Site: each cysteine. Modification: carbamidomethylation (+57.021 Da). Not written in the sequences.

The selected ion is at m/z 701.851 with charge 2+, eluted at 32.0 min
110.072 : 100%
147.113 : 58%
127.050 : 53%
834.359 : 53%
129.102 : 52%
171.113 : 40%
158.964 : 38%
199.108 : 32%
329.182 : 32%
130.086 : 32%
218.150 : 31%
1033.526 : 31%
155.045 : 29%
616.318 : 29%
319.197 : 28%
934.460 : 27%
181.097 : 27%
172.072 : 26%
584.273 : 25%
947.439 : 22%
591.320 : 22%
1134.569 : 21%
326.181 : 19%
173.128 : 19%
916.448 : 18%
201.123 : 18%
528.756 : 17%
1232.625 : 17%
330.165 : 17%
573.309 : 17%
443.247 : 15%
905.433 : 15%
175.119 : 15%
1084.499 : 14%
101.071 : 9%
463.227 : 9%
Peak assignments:
147.113: y1 +K
218.150: y2 +A
319.197: y3 +T
934.460: y8
1033.526: y9 +V
1134.569: y10 +T
616.318: y11^2 +P
172.072: b2 +GN
834.359: b8
947.439: b9 +L
1084.499: b10 +H
129.102: y1-H2O
130.086: y1-NH3
201.123: y2-NH3
916.448: y8-H2O
155.045: b2-NH3
584.273: b11-H2O^2
171.113: internal-PT-CO
181.097: internal-PT-H2O
199.108: internal-PT
110.072: imm(H)
Match: GNPTVEVDLHTAK with a sodium ion in place of a proton (+21.982 Da); the site is not settled (probable)
Neutral mass: 1401.687 Da

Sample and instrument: Sample organism: Mus musculus. Experimental condition: strain: mdxmTR; material: skeletal muscle. The proteins had been digested by trypsin. Run on Q Exactive.